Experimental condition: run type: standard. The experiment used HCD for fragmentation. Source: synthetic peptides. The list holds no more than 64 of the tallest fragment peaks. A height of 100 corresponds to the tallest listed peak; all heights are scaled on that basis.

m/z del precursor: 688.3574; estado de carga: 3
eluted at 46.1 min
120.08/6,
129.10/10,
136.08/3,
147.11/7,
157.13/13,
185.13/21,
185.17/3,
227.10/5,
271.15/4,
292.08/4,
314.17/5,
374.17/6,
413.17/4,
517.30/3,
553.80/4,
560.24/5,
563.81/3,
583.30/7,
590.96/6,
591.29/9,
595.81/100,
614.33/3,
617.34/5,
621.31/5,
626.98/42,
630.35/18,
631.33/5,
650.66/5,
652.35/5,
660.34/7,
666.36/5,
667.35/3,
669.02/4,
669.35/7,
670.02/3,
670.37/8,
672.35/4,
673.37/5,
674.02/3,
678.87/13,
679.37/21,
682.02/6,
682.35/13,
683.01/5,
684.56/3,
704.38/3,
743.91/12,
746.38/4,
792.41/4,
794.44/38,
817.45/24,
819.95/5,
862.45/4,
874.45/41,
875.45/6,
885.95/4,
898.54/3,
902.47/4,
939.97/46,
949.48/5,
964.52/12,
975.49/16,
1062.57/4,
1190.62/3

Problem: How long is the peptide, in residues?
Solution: The peptide is 17 residues long.

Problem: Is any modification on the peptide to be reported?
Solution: Yes. Modification(s): carbamidomethylation on C4.

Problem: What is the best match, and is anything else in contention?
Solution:
1) LAMC[Carbamidomethyl]TNLPEARVQVWFK | 99%

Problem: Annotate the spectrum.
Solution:
m/z 147.11: y1 +K
m/z 517.30: y8^2
m/z 630.35: y10^2 +PE
m/z 743.91: y12^2 +NL
m/z 794.44: y13^2 +T
m/z 874.45: y14^2 +C[Carbamidomethyl]
m/z 583.30: y14^3
m/z 939.97: y15^2 +M
m/z 626.98: y15^3
m/z 975.49: y16^2 +A
m/z 650.66: y16^3
m/z 185.13: b2 +LA
m/z 792.41: b14^2
m/z 129.10: y1-H2O
m/z 157.13: a2
m/z 682.35: prec-H2O^3
m/z 120.08: imm. F